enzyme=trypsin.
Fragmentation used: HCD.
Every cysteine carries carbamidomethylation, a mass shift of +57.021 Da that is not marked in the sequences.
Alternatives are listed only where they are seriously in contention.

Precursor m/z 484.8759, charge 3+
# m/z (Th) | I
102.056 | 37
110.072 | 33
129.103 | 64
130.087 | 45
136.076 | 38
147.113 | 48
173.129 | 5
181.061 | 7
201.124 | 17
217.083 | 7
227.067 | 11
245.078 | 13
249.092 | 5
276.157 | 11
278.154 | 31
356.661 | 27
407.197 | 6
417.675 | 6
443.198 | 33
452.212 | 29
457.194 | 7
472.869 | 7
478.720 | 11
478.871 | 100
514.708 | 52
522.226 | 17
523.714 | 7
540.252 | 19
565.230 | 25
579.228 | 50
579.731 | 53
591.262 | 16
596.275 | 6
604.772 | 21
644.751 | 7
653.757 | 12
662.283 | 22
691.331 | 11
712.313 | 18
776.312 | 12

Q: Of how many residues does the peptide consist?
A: The peptide has 11 residues.

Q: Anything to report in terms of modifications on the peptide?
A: Yes. Mods: deamidation on N8.

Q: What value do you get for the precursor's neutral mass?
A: 1451.606 Da [(m/z − 1.00728) × 3].

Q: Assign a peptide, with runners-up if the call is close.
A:
1) EDETRYHN[Deamidated]EMK (confidence 99%)

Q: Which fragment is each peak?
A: 478.87 [p-H2O 3+], 129.10 [y1-H2O], 579.73 [b9-H2O 2+ 13C], 514.71 [b8-H2O 2+], 579.23 [b9-H2O 2+], 147.11 [y1], 130.09 [y1-NH3], 136.08 [imm Y], 102.06 [a1], 110.07 [imm H], 278.15 [y2], 662.28 [y10 2+], 604.77 [y9 2+], 540.25 [y8 2+], 522.23 [y4], 245.08 [b2], 653.76 [b10 2+], 227.07 [b2-H2O], 523.71 [b8 2+], 457.19 [b7-H2O 2+], 644.75 [b10-H2O 2+], 217.08 [a2], 407.20 [y3]